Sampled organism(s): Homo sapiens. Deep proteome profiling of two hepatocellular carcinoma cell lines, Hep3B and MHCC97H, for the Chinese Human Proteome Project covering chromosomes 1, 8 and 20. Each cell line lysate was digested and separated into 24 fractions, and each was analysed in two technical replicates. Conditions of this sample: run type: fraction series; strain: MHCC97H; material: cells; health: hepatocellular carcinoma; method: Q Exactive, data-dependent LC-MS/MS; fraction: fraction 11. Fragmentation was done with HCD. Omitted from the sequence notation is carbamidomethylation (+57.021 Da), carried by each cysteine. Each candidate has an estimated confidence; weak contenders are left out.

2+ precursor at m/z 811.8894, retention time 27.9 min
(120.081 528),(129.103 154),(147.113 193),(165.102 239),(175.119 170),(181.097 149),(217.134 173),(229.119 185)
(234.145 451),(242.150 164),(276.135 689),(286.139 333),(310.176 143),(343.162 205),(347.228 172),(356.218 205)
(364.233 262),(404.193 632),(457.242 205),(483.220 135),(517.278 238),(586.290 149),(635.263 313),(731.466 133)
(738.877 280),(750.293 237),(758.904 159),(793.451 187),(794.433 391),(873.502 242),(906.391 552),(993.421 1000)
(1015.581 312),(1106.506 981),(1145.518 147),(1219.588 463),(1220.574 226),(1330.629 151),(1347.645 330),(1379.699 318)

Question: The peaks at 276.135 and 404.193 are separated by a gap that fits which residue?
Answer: The spacing comes out at 128.058. That corresponds to glutamine (Q), residue mass 128.059.

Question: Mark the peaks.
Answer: 175.119 y1; 750.293 y5; 906.391 y7; 993.421 y8; 1106.506 y9; 1219.588 y10; 1347.645 y11; 276.135 b2; 404.193 b3; 517.278 b4; 1330.629 y11-NH3; 242.150 QI internal; 120.081 immonium F

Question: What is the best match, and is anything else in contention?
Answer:
1) FQQILSGVDYCHR (confidence 0.99)

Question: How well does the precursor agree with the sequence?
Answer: The computed m/z is 811.8908; the error is therefore -1.8 ppm.

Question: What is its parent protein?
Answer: 5'-AMP-activated protein kinase catalytic subunit alpha-1 (PRKAA1, Q13131), residues 131 to 143.